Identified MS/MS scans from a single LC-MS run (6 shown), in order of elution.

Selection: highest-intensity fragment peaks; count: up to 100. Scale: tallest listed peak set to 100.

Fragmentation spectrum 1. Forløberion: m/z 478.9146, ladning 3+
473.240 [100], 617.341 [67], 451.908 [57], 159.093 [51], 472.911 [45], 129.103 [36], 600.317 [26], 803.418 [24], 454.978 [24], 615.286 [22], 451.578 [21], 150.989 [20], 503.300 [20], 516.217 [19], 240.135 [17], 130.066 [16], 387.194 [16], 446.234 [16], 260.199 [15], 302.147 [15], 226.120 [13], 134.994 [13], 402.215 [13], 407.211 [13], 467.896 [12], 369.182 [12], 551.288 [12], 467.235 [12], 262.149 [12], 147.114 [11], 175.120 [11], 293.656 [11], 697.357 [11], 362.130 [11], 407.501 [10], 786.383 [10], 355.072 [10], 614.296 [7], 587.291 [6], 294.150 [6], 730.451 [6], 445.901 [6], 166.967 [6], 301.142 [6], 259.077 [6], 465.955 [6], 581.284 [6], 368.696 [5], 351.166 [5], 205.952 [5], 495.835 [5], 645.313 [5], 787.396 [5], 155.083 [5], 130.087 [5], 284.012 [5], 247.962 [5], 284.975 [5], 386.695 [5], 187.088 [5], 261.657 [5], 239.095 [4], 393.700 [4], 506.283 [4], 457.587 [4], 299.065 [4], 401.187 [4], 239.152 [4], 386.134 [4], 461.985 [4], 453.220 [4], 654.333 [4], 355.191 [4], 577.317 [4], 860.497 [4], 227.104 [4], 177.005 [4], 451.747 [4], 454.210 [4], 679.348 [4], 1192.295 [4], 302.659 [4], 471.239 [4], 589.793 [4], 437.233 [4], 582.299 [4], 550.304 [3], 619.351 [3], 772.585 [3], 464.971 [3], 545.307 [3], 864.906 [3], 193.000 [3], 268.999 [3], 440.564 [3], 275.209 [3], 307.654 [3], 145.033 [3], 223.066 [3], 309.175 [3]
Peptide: QKEM(ox)VWNNNKK [99%]
Assigned peaks: 473.240 = prec-NH3+++, 617.341 = y5, 159.093 = immonium W, 472.911 = prec-H2O+++, 129.103 = y1-H2O, 600.317 = y5-NH3, 803.418 = y6, 615.286 = b5-NH3, 503.300 = y4, 516.217 = b4-NH3, 240.135 = b2-NH3, 402.215 = y6++, 369.182 = b3-NH3, 147.114 = y1, 786.383 = y6-NH3, 614.296 = b5-H2O, 581.284 = y9-NH3++, 645.313 = y10-NH3++, 130.087 = y1-NH3, 393.700 = y6-NH3++, 401.187 = b6-NH3++, 239.152 = b2-H2O, 451.747 = y7++, 589.793 = y9++, 275.209 = y2, 307.654 = b5-H2O++, 309.175 = y5++

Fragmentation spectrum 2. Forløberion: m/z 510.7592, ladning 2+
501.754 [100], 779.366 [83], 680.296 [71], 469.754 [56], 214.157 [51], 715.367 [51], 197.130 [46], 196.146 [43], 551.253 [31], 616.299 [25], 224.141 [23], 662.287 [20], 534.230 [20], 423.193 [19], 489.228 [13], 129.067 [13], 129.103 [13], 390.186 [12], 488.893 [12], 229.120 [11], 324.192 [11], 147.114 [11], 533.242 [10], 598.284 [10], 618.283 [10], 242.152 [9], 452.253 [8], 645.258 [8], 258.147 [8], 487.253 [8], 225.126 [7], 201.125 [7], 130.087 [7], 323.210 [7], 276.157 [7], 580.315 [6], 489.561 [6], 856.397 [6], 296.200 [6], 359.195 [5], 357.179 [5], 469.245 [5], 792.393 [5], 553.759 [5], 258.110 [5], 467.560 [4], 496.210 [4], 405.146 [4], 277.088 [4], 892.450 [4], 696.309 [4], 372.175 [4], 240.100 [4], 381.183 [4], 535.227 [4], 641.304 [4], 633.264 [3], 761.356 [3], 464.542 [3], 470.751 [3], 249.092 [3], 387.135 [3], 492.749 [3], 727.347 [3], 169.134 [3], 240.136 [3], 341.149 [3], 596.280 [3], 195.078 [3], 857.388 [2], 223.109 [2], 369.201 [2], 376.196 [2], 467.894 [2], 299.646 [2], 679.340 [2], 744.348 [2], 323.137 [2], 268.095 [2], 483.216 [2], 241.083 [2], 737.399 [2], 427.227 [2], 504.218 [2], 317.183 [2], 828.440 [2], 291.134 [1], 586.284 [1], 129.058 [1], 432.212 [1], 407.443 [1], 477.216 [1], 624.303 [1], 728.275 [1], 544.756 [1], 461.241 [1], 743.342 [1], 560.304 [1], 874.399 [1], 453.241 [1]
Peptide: QIVEQM(ox)EK [99%]
Assigned peaks: 501.754 = prec-H2O++, 779.366 = y6, 680.296 = y5, 214.157 = a2, 715.367 = y6-CH4SO, 551.253 = y4, 616.299 = y5-CH4SO, 224.141 = b2-H2O, 662.287 = y5-H2O, 534.230 = y4-NH3, 423.193 = y3, 129.103 = y1-H2O, 390.186 = y6++, 229.120 = int VE, 324.192 = b3-NH3, 147.114 = y1, 533.242 = y4-H2O, 242.152 = b2, 452.253 = b4-H2O, 258.147 = y2-H2O, 487.253 = y4-CH4SO, 225.126 = b2-NH3, 201.125 = int VE-CO, 130.087 = y1-NH3, 323.210 = b3-H2O, 276.157 = y2, 580.315 = b5-H2O, 856.397 = b7-H2O, 359.195 = y3-CH4SO, 357.179 = int VEQ, 258.110 = int EQ, 405.146 = int EQM(ox), 277.088 = int M(ox)E, 892.450 = y7, 240.100 = int EQ-H2O, 381.183 = y6-H2O++, 761.356 = y6-H2O, 249.092 = int M(ox)E-CO, 387.135 = int EQM(ox)-H2O, 727.347 = b6-H2O, 504.218 = int VEQM(ox), 874.399 = b7, 453.241 = b4-NH3

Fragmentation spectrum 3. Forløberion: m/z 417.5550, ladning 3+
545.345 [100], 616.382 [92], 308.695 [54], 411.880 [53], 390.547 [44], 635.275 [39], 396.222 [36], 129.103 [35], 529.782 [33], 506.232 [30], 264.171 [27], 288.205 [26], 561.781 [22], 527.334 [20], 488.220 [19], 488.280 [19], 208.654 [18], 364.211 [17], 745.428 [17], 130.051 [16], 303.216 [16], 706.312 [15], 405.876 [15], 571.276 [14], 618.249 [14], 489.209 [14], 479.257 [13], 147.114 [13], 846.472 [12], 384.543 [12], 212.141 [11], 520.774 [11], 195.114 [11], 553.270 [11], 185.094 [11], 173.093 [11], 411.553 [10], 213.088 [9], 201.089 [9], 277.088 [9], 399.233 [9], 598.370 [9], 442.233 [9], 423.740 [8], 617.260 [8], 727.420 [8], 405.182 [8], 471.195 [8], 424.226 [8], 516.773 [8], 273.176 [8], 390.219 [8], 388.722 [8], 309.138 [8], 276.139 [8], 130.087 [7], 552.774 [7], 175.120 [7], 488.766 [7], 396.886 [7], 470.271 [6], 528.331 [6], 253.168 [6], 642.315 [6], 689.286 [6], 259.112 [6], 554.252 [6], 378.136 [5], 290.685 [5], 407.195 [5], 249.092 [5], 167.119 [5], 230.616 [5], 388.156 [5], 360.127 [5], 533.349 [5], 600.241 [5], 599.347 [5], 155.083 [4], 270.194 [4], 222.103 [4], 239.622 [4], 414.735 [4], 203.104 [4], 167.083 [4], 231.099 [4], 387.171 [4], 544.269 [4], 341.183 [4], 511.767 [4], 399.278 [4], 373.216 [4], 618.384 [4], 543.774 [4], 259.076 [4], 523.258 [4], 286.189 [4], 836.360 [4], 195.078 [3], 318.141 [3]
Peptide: KM(ox)ETEAELRK [99%]
Assigned peaks: 545.345 = y4, 616.382 = y5, 308.695 = y5++, 411.880 = prec-NH3+++, 635.275 = b5, 396.222 = prec-CH4SO+++, 129.103 = y1-H2O, 529.782 = y9-CH4SO++, 506.232 = b4, 264.171 = y4-H2O++, 561.781 = y9++, 527.334 = y4-H2O, 488.220 = b4-H2O, 208.654 = y3++, 364.211 = y6-H2O++, 745.428 = y6, 303.216 = y2, 706.312 = b6, 571.276 = b5-CH4SO, 618.249 = b5-NH3, 489.209 = b4-NH3, 479.257 = y8-H2O++, 147.114 = y1, 846.472 = y7, 212.141 = b2-CH4SO, 553.270 = y9-NH3++, 173.093 = int EA-CO, 411.553 = prec-H2O+++, 213.088 = int ET-H2O, 201.089 = int EA, 277.088 = int M(ox)E, 598.370 = y5-H2O, 442.233 = b4-CH4SO, 423.740 = y7++, 617.260 = b5-H2O, 727.420 = y6-H2O, 405.182 = b3, 273.176 = y4++, 309.138 = b5-H2O++, 276.139 = b2, 130.087 = y1-NH3, 552.774 = b9++, 642.315 = b6-CH4SO, 689.286 = b6-NH3, 259.112 = b2-NH3, 378.136 = int M(ox)ET, 249.092 = int M(ox)E-CO, 388.156 = b3-NH3, 360.127 = int M(ox)ET-H2O, 270.194 = int LR, 414.735 = y7-H2O++, 203.104 = int ET-CO, 231.099 = int ET, 387.171 = b3-H2O, 341.183 = b3-CH4SO, 399.278 = y3-NH3, 373.216 = y6++, 543.774 = b9-H2O++, 259.076 = int M(ox)E-H2O, 286.189 = y2-NH3, 318.141 = b5++

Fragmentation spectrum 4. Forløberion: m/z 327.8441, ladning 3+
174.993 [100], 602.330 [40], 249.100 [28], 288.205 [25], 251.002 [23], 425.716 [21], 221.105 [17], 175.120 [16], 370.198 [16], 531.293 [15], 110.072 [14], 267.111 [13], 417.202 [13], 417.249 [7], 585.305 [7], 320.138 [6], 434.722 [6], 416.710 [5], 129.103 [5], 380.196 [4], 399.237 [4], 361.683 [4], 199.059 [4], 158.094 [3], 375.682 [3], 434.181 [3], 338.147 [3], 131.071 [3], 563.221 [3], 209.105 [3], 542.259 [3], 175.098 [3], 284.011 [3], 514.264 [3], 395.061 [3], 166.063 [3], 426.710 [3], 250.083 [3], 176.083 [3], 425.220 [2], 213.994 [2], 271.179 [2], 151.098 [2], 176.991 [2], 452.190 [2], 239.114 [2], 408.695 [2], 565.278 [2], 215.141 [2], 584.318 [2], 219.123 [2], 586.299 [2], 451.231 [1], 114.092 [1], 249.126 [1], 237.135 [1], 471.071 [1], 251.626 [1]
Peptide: LQ(deam)HANELR [99%]
Assigned peaks: 602.330 = y5, 288.205 = y2, 425.716 = y7-H2O++, 175.120 = y1, 370.198 = y6++, 531.293 = y4, 110.072 = immonium H, 267.111 = int Q(deam)H, 417.249 = y3, 585.305 = y5-NH3, 434.722 = y7++, 380.196 = b3, 399.237 = y3-H2O, 361.683 = y6-NH3++, 158.094 = y1-NH3, 338.147 = int Q(deam)HA, 209.105 = int HA, 514.264 = y4-NH3, 271.179 = y2-NH3, 452.190 = int Q(deam)HAN, 239.114 = int Q(deam)H-CO, 565.278 = b5, 215.141 = a2, 584.318 = y5-H2O, 451.231 = b4

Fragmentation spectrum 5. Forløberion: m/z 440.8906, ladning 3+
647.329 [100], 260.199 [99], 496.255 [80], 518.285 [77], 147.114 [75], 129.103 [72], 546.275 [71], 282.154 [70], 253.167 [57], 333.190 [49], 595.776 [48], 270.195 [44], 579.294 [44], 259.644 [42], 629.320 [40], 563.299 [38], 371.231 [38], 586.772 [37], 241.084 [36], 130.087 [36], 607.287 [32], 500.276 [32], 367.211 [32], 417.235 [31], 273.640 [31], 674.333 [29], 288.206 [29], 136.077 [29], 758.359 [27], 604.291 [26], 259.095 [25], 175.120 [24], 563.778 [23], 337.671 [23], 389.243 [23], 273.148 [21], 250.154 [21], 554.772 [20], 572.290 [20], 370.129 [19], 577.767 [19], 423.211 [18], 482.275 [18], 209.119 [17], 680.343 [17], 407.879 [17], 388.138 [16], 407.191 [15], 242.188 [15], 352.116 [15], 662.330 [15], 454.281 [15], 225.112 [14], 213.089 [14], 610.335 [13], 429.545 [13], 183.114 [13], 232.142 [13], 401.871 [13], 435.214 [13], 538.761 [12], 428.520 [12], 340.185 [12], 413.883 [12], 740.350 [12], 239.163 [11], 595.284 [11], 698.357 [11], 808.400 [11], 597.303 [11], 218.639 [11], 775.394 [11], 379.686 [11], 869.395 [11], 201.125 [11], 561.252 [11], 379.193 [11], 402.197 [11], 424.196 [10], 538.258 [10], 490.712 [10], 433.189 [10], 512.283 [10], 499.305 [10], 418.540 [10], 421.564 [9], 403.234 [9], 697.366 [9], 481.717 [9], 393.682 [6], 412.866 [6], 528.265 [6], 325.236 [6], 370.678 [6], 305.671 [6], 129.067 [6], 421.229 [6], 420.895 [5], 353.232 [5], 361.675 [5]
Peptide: LRM(ox)EQEEELK [99%]
Assigned peaks: 647.329 = y5, 260.199 = y2, 518.285 = y4, 147.114 = y1, 129.103 = y1-H2O, 546.275 = b4, 253.167 = b2-NH3, 595.776 = y9-NH3++, 270.195 = b2, 259.644 = y4++, 629.320 = y5-H2O, 371.231 = y3-H2O, 241.084 = int EE-H2O, 130.087 = y1-NH3, 500.276 = y4-H2O, 417.235 = b3, 273.640 = b4++, 674.333 = b5, 758.359 = y6-NH3, 604.291 = y9++, 259.095 = int EE, 337.671 = b5++, 389.243 = y3, 572.290 = y9-CH4SO++, 370.129 = int EEE-H2O, 482.275 = b4-CH4SO, 209.119 = b3++, 388.138 = int EEE, 242.188 = y2-H2O, 610.335 = b5-CH4SO, 435.214 = prec-NH3+++, 595.284 = y9-H2O++, 775.394 = y6, 379.686 = y6-NH3++, 561.252 = int RM(ox)EQ, 379.193 = y6-H2O++, 402.197 = b6++, 433.189 = int RM(ox)E, 393.682 = b6-NH3++, 528.265 = b4-H2O, 353.232 = b3-CH4SO

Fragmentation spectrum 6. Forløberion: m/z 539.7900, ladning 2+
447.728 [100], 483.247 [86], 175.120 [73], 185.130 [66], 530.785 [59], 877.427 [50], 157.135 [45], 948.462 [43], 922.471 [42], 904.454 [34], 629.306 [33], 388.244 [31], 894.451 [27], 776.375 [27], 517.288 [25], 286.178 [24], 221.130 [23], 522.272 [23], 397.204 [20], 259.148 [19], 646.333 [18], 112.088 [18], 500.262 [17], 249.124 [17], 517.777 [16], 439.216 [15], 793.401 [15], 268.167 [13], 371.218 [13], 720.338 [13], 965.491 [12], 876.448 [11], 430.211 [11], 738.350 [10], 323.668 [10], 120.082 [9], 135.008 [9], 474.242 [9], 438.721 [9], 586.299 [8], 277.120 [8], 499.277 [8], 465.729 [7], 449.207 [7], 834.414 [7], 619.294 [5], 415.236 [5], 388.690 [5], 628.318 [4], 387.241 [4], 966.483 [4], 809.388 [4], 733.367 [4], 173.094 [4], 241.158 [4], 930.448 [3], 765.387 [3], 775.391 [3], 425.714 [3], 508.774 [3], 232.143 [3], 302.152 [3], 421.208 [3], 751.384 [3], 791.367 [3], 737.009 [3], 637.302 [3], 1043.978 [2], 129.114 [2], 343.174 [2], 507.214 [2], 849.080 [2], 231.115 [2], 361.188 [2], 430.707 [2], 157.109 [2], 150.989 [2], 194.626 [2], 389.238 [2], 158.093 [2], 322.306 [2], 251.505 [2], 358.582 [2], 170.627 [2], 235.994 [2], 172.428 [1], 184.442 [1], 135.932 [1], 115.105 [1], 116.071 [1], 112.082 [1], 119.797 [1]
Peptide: IATFEEGRR [99%]
Assigned peaks: 447.728 = y7++, 483.247 = y8++, 175.120 = y1, 185.130 = b2, 530.785 = prec-H2O++, 877.427 = y7-NH3, 157.135 = a2, 948.462 = y8-NH3, 904.454 = b8, 629.306 = y5-NH3, 388.244 = y3, 894.451 = y7, 776.375 = y6-NH3, 517.288 = y4, 286.178 = b3, 221.130 = int TF-CO, 397.204 = y6++, 259.148 = y4++, 646.333 = y5, 112.088 = immonium R-NH3, 500.262 = y4-NH3, 249.124 = int TF, 439.216 = y7-NH3++, 793.401 = y6, 268.167 = b3-H2O, 371.218 = y3-NH3, 965.491 = y8, 323.668 = y5++, 120.082 = immonium F, 474.242 = y8-H2O++, 438.721 = y7-H2O++, 277.120 = int FE, 499.277 = y4-H2O, 449.207 = int ATFE, 415.236 = b4-H2O, 388.690 = y6-NH3++, 628.318 = y5-H2O, 173.094 = int AT, 775.391 = y6-H2O, 129.114 = immonium R, 343.174 = int EGR, 507.214 = int TFEE, 231.115 = int TF-H2O, 157.109 = y1-H2O, 158.093 = y1-NH3

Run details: This sample is of Homo sapiens origin. Proteins were subjected to digestion with trypsin. The data were collected using HCD fragmentation.